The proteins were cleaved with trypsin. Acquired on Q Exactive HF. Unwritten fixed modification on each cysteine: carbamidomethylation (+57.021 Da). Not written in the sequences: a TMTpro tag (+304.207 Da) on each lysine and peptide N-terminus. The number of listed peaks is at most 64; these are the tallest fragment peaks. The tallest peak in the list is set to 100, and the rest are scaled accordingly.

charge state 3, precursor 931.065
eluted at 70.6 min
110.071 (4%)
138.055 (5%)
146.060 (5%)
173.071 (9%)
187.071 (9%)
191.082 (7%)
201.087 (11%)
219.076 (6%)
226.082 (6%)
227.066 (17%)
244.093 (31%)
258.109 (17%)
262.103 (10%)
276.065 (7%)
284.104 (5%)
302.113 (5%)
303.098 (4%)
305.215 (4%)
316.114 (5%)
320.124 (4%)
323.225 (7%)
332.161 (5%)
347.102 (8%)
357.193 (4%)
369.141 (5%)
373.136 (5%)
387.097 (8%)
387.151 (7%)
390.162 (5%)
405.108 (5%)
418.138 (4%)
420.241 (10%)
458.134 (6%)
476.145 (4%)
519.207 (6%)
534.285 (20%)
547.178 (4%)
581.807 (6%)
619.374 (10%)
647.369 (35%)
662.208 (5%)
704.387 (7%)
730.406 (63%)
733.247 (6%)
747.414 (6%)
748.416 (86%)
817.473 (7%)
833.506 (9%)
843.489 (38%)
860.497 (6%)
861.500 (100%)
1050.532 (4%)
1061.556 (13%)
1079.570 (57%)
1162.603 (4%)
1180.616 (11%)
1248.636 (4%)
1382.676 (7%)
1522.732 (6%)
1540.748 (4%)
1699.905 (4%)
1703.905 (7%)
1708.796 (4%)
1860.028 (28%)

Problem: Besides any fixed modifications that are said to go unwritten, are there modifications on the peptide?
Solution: Yes, as follows: dioxidation on W6.

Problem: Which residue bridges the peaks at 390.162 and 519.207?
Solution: With a residue mass of 129.043, glutamate (E) matches the gap of 129.045.

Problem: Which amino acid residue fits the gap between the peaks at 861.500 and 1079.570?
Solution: A gap of 218.070 fits tryptophan (W) with dioxidation, residue mass 218.069.

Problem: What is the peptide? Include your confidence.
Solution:
- DNLTLW(+31.99)TSDSAGEECDAAEGAEN (0.90)

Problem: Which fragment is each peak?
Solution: 187.071 internal GE, 201.087 internal AE, 244.093 y2-H2O, 258.109 internal AGE, 262.103 y2, 276.065 internal CD, 302.113 internal W(+31.99)T-H2O, 305.215 whole tag, 316.114 y3-NH3, 320.124 internal W(+31.99)T, 332.161 internal LW(+31.99), 347.102 internal CDA, 373.136 y4-NH3, 387.097 internal ECD-H2O, 387.151 internal AGEE, 390.162 y4, 405.108 internal ECD, 418.138 internal CDAA, 420.241 b1, 476.145 internal GEEC, 519.207 y5, 534.285 b2, 619.374 a3, 647.369 b3, 730.406 b4-H2O, 748.416 b4, 833.506 a5, 843.489 b5-H2O, 861.500 b5, 1061.556 b6-H2O, 1079.570 b6, 1162.603 b7-H2O, 1180.616 b7, 1382.676 b9, 1522.732 b11-H2O, 1540.748 b11, 1708.796 b13-H2O

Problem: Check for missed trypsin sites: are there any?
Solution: It has none.